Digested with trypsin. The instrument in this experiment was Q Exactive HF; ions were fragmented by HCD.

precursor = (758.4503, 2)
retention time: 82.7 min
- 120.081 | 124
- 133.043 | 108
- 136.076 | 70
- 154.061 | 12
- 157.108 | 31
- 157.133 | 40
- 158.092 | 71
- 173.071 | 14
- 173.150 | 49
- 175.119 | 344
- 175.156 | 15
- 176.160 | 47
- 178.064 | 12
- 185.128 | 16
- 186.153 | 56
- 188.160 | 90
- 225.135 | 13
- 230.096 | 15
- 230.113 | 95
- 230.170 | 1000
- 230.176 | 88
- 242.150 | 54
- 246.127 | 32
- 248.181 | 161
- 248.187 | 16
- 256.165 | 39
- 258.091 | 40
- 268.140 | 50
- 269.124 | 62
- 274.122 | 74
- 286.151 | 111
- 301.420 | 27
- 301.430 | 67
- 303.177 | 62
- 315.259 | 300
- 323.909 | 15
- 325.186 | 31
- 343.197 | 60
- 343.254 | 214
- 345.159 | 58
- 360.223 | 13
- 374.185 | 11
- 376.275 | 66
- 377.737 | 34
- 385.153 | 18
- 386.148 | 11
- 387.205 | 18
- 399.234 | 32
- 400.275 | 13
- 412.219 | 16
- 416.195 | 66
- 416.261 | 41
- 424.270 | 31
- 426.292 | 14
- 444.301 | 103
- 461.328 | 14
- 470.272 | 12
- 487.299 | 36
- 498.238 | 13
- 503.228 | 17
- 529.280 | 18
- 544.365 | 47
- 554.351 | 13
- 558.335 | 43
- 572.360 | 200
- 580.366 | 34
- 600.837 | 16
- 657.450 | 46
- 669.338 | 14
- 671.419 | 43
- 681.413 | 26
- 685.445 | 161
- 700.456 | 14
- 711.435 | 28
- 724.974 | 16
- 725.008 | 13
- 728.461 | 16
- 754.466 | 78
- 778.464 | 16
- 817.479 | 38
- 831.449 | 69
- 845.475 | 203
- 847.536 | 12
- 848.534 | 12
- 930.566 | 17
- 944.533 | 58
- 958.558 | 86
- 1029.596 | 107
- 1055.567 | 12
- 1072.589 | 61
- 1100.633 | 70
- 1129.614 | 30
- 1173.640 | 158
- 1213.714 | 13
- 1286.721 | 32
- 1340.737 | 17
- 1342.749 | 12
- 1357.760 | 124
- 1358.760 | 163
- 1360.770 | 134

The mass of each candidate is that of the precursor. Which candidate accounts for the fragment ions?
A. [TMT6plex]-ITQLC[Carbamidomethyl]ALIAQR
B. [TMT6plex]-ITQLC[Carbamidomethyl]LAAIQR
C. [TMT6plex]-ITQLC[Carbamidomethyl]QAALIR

Option: B; peptide: [TMT6plex]-ITQLC[Carbamidomethyl]LAAIQR.

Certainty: confident, 99%
Peak identities:
cleaved tag 230.170
y1 175.119
a1 315.259
b1 343.254
b5 845.475
b3 572.360
b4 685.445
y10 1173.640
y2-NH3 286.151
imm. C(cam) 133.043
b7 1029.596
b2 444.301
internal-TQ 230.113
b6 958.558
internal-LC[Carbamidomethyl] 274.122
y1-NH3 158.092
b8 1100.633
y7 831.449
internal-C[Carbamidomethyl]LAA 416.195
y2 303.177
y9 1072.589
internal-TQL 343.197
internal-C[Carbamidomethyl]LA 345.159
y8 944.533
internal-QL 242.150
a3 544.365
a4 657.450
y5 558.335
y6 671.419
y3 416.261
internal-LA-CO 157.133
internal-LAA 256.165
a5 817.479
y4 487.299
internal-LC[Carbamidomethyl]-CO 246.127
y3-NH3 399.234
y1-H2O 157.108
internal-TQL-H2O 325.186
internal-LC[Carbamidomethyl]L 387.205
a6 930.566
internal-TQLC[Carbamidomethyl] 503.228
internal-LA 185.128
b2-H2O 426.292
b3-H2O 554.351
b9 1213.714
y9-NH3 1055.567
y4-NH3 470.272